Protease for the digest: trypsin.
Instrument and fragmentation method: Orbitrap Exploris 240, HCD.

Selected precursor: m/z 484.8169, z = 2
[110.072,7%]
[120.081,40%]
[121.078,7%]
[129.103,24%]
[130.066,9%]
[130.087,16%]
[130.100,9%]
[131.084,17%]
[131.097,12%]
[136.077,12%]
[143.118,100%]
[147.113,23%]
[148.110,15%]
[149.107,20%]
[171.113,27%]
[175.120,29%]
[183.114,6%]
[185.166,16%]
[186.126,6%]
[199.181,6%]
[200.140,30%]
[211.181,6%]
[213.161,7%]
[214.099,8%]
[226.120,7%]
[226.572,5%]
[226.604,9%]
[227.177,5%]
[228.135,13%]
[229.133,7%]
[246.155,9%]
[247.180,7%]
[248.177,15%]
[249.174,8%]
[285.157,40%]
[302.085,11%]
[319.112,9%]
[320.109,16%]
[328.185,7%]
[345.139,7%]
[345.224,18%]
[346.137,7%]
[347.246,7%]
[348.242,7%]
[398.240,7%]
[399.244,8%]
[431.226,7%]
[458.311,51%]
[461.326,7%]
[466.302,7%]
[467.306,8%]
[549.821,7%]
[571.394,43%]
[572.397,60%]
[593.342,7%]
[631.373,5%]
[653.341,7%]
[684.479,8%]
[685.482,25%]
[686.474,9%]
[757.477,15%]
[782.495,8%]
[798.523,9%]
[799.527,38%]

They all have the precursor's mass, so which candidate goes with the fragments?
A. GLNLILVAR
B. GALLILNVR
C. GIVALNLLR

Answer: A

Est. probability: 99%
Fragment matches: {"175.120": "y1+", "246.155": "y2+", "345.224": "y3+", "458.311": "y4+", "571.394": "y5+", "684.479": "y6+", "798.523": "y7+", "171.113": "b2+", "285.157": "b3+", "398.240": "b4+", "229.133": "y2-NH3+", "143.118": "a2+"}